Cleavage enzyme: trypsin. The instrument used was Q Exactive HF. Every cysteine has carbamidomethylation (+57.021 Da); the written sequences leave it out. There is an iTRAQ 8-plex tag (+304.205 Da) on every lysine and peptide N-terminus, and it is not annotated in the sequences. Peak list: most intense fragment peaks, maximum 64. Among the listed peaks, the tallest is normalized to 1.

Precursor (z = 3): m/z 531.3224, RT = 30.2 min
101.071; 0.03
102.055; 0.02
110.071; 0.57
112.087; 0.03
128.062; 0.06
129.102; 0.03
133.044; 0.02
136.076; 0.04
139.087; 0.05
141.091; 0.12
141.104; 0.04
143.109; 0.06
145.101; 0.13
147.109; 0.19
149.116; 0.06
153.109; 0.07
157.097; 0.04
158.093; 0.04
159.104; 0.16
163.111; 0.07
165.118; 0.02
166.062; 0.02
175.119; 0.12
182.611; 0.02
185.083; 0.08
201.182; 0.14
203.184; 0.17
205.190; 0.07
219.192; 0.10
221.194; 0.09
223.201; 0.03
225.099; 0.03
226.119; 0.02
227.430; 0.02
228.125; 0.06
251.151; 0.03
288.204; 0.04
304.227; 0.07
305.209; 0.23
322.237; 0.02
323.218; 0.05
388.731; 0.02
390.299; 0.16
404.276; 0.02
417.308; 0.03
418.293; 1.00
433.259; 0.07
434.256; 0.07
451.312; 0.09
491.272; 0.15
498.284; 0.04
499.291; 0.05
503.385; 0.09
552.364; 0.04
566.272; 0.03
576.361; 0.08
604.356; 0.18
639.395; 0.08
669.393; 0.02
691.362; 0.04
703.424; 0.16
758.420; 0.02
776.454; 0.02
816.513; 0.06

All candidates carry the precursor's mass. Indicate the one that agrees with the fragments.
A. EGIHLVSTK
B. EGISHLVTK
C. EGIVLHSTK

C.

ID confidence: 99%
What each peak is: y1 +K (451.312), y2 +T (552.364), y3 +S (639.395), y4 +H (776.454), y4^2+ (388.731), b1 +E (434.256), b2 +G (491.272), b3 +I (604.356), b4 +V (703.424), b5 +L (816.513), a3 (576.361), imm. E (102.055), imm. H (110.071), tag ion (305.209)